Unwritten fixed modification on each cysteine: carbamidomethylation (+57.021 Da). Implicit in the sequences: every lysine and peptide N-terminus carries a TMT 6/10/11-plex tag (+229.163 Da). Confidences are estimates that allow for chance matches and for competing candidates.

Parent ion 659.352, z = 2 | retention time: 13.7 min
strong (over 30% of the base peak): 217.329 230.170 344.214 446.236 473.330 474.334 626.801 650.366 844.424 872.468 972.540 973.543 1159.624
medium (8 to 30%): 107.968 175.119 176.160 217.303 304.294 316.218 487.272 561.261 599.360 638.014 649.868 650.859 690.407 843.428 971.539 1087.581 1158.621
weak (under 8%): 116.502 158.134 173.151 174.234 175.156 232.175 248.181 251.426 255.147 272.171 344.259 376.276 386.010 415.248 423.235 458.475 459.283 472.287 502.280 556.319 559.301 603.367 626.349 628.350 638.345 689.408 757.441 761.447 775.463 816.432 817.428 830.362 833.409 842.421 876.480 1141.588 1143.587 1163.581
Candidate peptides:
1. NASGVVN[Deamidated]SSPR (99%)
Formula: C51[13C]4H93N16[15N]O20
Bonds covered: 8 of 10
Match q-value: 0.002
Source protein: Macoilin (Maco1, Q4V7D3)
Residues: 324-334
Residues the ladder does not order: none
Marked peaks: y1 175.119 | whole tag 230.170 | y2-NH3 255.147 | y2 272.171 | a1 316.218 | b1 344.214 | b2 415.248 | y4 446.236 | b3 502.280 | b4 559.301 | y5 561.261 | b6 757.441 | y8 816.432 | b7 872.468 | b10 1143.587

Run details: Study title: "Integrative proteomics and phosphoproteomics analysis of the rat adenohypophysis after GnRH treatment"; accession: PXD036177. The sample material stems from Rattus norvegicus. The sample: material: adenohypophysis; multiplexed conditions: negative control and GnRH (gonadorelin) treated. Protease used: trypsin. Instrument: Q Exactive HF (fragmentation by HCD).